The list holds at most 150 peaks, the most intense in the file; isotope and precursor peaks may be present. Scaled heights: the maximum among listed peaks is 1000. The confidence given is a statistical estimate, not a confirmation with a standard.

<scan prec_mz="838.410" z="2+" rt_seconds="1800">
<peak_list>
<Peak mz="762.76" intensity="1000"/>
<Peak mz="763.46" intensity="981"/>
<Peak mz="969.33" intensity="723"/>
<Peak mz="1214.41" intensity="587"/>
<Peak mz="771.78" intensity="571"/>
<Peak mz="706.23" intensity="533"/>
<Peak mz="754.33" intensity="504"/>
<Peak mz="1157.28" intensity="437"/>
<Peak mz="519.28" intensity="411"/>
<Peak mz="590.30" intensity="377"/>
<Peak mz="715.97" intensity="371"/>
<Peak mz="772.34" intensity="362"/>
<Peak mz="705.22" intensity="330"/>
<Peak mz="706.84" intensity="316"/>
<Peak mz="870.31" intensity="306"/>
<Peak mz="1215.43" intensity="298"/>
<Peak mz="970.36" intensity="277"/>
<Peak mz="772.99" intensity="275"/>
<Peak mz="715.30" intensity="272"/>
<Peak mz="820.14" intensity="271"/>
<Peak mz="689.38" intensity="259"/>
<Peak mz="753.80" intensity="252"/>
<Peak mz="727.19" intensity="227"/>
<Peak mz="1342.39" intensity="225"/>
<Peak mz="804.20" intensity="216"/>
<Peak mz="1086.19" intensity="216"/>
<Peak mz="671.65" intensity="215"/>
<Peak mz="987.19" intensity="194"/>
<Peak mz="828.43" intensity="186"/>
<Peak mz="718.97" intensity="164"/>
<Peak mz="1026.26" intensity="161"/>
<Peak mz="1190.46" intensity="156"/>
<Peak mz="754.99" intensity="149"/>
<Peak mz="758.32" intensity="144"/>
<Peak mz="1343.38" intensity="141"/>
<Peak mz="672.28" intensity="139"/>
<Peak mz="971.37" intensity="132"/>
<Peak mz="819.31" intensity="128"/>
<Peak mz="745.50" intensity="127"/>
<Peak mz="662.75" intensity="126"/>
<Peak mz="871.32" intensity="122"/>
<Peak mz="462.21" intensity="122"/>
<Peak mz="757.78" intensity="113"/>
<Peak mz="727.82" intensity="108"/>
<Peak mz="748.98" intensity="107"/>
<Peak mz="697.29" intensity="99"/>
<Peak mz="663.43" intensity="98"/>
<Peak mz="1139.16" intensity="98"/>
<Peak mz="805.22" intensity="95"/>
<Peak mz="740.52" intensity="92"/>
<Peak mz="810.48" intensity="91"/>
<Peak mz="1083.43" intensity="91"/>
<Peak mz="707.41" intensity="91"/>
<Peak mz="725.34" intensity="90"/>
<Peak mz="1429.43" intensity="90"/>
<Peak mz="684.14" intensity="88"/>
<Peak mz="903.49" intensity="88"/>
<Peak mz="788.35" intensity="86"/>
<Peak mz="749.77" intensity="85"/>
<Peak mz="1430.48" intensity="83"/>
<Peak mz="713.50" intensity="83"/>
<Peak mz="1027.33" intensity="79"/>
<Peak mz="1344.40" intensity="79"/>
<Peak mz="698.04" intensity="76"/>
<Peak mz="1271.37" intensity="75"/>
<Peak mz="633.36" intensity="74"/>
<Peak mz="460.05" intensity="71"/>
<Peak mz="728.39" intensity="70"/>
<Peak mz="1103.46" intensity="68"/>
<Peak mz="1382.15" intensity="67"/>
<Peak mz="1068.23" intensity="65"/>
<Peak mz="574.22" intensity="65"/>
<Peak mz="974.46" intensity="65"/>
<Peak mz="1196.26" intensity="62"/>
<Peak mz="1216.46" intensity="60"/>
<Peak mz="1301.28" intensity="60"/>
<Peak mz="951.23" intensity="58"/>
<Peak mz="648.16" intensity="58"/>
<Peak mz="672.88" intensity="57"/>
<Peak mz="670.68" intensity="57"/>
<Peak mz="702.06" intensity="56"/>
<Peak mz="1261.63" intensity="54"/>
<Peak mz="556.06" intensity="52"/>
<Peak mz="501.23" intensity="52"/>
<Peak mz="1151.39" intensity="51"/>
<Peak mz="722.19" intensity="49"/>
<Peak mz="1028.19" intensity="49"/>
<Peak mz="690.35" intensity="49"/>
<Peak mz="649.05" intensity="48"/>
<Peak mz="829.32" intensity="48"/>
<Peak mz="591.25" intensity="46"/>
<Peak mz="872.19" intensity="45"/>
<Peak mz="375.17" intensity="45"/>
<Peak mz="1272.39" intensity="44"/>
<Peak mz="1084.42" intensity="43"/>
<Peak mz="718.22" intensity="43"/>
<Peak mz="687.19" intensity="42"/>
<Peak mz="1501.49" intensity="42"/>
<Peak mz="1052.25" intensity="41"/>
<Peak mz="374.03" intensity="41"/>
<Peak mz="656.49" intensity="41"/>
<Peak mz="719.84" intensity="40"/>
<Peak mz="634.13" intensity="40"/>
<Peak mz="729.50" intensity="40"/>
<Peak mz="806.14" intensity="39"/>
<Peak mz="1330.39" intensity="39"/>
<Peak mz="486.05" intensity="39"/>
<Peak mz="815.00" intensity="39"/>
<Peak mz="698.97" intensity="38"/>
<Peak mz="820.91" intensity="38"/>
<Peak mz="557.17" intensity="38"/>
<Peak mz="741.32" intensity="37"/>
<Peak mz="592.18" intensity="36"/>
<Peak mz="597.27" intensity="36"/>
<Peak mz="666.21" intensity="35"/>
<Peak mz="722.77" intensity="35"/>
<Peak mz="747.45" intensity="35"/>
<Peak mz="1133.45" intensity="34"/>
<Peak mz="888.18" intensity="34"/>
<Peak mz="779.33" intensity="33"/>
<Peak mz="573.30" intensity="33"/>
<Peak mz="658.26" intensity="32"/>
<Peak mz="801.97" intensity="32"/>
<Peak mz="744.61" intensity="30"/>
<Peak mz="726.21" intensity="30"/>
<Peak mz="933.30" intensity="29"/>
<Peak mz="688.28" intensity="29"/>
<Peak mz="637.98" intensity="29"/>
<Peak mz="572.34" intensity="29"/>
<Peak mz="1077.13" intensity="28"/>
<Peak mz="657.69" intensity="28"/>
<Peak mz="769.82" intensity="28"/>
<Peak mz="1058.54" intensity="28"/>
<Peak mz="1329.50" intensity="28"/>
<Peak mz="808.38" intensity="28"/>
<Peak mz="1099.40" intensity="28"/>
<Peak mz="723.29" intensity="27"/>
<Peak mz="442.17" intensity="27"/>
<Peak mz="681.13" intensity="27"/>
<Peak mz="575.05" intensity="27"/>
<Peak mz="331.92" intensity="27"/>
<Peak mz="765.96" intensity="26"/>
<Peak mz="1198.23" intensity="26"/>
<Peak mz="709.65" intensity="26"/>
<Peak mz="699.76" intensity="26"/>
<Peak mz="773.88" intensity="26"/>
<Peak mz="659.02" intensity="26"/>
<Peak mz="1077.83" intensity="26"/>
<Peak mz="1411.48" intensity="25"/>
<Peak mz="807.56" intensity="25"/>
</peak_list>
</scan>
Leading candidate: DLDAASEADVVAGSVTR 99%
Molecular formula: C68H114N20O29; Explained intensity: 28%; Backbone bonds with an ion: 12 of 16; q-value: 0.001; Protein: Thermosome subunit beta (thsB, Q9HNI0); Neutral mass: 1674.805 Da; Peptide ends: one end was not made by the enzyme; Residues the ladder does not order: D1-A4, V15-T16
Fragment annotation: y_3 at 375.17; y_4 at 462.21; b_5 at 486.05; y_5-H2O at 501.23; y_5 at 519.28; y_6-H2O at 572.34; y_6 at 590.30; y_6 M+1 at 591.25; y_7-NH3 at 672.28; b_7-H2O at 684.14; y_7 at 689.38; y_7 M+1 at 690.35; y_8 at 788.35; b_9-H2O at 870.31; b_9-H2O M+1 at 871.32; b_9 at 888.18; y_9 at 903.49; b_10-H2O at 969.33; b_10-H2O M+1 at 970.36; y_10 at 974.46; b_10 at 987.19; y_11 at 1103.46; b_12 at 1157.28; y_12 at 1190.46; b_13 at 1214.41; b_13 M+1 at 1215.43; y_13 at 1261.63; b_16 at 1501.49

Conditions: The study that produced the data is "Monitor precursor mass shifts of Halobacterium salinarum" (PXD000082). Species in the dataset: Halobacterium salinarum and Homo sapiens. Experimental condition: strain: NRC-1; material: gas vesicle-depleted cell lysate; medium: complex Halobacterium medium with trace metals (CM+). The digestion used trypsin. Acquired on LTQ Orbitrap with CID. MS2 resolution: low (0.5 m/z tolerance).